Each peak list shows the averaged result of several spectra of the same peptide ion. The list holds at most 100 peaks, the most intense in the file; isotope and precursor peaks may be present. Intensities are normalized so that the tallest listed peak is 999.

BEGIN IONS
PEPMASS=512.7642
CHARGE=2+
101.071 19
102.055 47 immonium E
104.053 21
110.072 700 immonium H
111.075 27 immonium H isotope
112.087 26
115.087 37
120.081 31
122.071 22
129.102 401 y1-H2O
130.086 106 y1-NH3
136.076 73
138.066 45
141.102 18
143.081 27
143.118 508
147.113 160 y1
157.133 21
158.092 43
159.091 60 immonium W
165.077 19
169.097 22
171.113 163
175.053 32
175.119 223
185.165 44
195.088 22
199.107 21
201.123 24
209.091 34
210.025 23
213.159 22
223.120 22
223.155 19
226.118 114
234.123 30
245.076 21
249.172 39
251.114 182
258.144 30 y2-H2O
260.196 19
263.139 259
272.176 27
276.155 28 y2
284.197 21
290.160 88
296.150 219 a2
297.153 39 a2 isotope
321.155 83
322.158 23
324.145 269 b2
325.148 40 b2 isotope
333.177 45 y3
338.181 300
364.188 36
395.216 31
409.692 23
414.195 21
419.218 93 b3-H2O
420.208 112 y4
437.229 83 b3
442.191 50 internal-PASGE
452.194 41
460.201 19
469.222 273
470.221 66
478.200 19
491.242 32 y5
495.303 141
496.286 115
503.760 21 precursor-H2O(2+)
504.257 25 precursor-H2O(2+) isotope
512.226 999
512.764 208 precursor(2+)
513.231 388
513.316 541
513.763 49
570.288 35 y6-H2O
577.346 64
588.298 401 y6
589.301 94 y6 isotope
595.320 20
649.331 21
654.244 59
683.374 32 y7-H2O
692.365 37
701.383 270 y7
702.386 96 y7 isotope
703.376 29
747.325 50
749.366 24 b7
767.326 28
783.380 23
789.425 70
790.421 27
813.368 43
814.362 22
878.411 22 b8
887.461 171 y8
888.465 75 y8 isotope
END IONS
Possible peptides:
1) HWLPASGEK (firm, 99%)
Chemical formula: C47H69N13O13 | Bonds covered: 8 of 8 | Taxon: Escherichia coli | Order not shown by the fragments: none

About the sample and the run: Sample origin: Escherichia coli. The data were collected using HCD fragmentation.